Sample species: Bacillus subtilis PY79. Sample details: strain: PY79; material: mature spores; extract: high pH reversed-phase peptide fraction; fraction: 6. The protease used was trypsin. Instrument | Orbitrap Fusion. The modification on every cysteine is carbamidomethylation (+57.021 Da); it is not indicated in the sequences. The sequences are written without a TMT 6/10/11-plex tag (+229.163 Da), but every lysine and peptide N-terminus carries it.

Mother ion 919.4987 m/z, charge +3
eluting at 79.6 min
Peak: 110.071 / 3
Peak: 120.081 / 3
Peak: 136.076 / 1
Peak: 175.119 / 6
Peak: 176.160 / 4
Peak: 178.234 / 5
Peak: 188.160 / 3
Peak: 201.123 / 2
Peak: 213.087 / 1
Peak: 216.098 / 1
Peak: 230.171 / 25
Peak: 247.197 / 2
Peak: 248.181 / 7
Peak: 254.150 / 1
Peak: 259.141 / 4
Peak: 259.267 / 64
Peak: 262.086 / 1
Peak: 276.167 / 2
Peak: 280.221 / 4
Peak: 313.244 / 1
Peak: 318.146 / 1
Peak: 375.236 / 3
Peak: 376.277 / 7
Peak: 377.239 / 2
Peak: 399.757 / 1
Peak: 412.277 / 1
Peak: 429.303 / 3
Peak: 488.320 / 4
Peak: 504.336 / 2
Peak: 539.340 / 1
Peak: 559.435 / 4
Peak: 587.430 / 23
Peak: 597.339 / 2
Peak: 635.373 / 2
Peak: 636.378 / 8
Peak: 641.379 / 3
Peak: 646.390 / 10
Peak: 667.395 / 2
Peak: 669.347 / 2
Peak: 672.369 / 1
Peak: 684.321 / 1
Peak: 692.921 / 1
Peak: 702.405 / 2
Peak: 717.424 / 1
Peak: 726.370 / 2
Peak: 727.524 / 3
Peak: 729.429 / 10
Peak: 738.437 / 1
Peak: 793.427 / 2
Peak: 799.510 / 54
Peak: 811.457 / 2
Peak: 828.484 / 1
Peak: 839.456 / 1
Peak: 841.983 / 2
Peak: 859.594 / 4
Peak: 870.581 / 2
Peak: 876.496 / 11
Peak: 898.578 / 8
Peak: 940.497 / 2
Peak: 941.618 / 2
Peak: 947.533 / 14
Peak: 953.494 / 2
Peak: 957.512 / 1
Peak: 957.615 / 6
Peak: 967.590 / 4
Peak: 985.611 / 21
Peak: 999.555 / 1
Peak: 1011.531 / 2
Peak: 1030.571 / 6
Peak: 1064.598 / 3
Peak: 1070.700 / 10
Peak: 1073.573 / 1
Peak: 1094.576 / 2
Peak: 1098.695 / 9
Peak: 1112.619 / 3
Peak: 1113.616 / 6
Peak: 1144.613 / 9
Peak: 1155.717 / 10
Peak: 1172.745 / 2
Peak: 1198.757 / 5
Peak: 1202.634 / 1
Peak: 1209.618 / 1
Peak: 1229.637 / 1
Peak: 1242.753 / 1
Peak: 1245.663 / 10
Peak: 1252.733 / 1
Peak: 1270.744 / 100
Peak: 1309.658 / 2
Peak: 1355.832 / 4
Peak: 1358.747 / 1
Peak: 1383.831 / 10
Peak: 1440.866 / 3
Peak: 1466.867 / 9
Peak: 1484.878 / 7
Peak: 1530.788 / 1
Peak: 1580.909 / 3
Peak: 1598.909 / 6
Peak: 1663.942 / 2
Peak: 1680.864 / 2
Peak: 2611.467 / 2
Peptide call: KPDVSLGDITNM(+15.99)AFM(+15.99)GTIVTR [0.99]
Chemical formula: C114[13C]8H204N28[15N]2O37S2 | Calculated monoisotopic mass: 2755.4654 Da | Share of listed intensity explained: 64% | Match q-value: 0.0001 | Protein: Calcium-transporting ATPase (yloB, O34431) | Measured neutral mass: 2755.474 Da
Assigned peaks:
- y1, 175.12
- y2, 276.17
- y3, 375.24
- y4, 488.32
- y6, 646.39
- y7, 793.43
- y8, 940.50
- y9, 1011.53
- b1, 587.43
- b3, 799.51
- b4, 898.58
- b5, 985.61
- b6, 1098.70
- b7, 1155.72
- b8, 1270.74
- b9, 1383.83
- b10, 1484.88
- b11, 1598.91
- y2-NH3, 259.14
- y7-CH4SO, 729.43
- y8-CH4SO, 876.50
- y9-CH4SO, 947.53
- y10-CH4SO, 1094.58
- y12-CH4SO, 1309.66
- b8-H2O, 1252.73
- b10-H2O, 1466.87
- b11-H2O, 1580.91
- a1, 559.44
- a4, 870.58
- a5, 957.62
- a6, 1070.70
- a8, 1242.75
- a9, 1355.83
- int SL, 201.12
- int PD, 213.09
- int TN, 216.10
- int NM(+15.99), 262.09
- immonium F, 120.08
- tag ion, 230.17